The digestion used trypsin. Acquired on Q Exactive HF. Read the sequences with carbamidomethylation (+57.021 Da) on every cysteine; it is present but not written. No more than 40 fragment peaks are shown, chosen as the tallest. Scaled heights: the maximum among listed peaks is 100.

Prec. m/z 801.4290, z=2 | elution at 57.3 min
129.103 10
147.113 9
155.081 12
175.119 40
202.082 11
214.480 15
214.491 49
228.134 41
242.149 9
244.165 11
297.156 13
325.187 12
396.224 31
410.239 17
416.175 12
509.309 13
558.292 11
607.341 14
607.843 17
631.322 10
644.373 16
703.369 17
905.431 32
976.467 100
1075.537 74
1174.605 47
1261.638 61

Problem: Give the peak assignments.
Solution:
y1 175.119
y6 703.369
y8 905.431
y9 976.467
y10 1075.537
y11 1174.605
y12 1261.638
y12++ 631.322
b3 228.134
b5-H2O 410.239
b6-H2O 509.309
a2 129.103
int. GAL 242.149

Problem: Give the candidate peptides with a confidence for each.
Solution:
  VGALSVVASDKEEAAR (99%)

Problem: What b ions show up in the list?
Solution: b3.

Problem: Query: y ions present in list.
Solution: y1, y6, y8, y9, y10, y11 and y12.

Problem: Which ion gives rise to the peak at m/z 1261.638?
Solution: The ion y12 accounts for m/z 1261.638: the last 12 residues (SVVASDKEEAAR), charge 1+.